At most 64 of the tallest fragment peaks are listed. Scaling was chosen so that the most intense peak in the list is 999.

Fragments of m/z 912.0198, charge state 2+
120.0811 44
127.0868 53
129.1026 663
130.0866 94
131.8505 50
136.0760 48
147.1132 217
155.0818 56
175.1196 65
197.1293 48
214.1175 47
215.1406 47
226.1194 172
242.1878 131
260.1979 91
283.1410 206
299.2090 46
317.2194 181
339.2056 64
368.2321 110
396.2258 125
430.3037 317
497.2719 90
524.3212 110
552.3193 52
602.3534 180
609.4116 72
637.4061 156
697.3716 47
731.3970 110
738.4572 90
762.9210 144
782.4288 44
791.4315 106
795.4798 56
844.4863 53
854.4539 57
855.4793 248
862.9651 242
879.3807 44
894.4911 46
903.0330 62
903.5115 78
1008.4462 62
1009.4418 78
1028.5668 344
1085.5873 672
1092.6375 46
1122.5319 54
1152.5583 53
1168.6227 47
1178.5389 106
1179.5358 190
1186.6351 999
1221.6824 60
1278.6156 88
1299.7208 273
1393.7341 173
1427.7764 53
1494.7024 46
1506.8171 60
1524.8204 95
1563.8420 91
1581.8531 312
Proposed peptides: {"LKGPQITGPSLEGDLGLK": "99%"}
Monoisotopic mass: 1822.0200 Da
Cleavages seen: 15 of 17
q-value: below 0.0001
Source protein: Neuroblast differentiation-associated protein AHNAK (AHNAK, Q09666)
Position in protein: 370-387
Taxon: Homo sapiens
Observed mass: 1822.025 Da
Residues the ladder does not order: P9-S10, G13-D14
Fragment assignments:
- 1186.6351: y12
- 1085.5873: y11
- 129.1026: y1-H2O
- 1028.5668: y10
- 430.3037: y4
- 1581.8531: y16
- 1299.7208: y13
- 855.4793: y17 2+
- 147.1132: y1
- 283.1410: int GPQ
- 317.2194: y3
- 602.3534: y6
- 1393.7341: b14
- 226.1194: int PQ
- 637.4061: b6
- 762.9210: y15 2+
- 242.1878: b2
- 396.2258: int GPQI
- 524.3212: b5
- 731.3970: y7
- 791.4315: y16 2+
- 1524.8204: y15
- 130.0866: y1-NH3
- 1563.8420: b16
- 260.1979: y2
- 497.2719: int PQITG
- 738.4572: b7
- 903.5115: prec-NH3 2+
- 609.4116: a6
- 339.2056: int PQI
- 1506.8171: b15
- 1221.6824: b12
- 155.0818: int GP
- 795.4798: b8
- 844.4863: y8
- 127.0868: int GP-CO
- 1427.7764: y14
- 197.1293: int IT-H2O
- 697.3716: b14 2+
- 215.1406: int IT
- 1168.6227: y12-H2O
- 299.2090: b3
- 1092.6375: b11
- 782.4288: b16 2+

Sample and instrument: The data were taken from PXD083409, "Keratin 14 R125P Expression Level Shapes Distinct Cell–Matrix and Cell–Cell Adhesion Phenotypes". The sample under study is from Homo sapiens. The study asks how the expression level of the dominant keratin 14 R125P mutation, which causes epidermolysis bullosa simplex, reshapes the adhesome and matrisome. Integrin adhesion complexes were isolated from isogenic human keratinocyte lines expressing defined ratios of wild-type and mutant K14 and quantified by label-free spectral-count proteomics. The sample: material: integrin adhesion complexes from keratinocytes; time: 72 h culture; extract: DTBP-crosslinked integrin adhesion complex isolation, in-gel trypsin digestion. The protease here was trypsin. These spectra were measured on Q Exactive HF.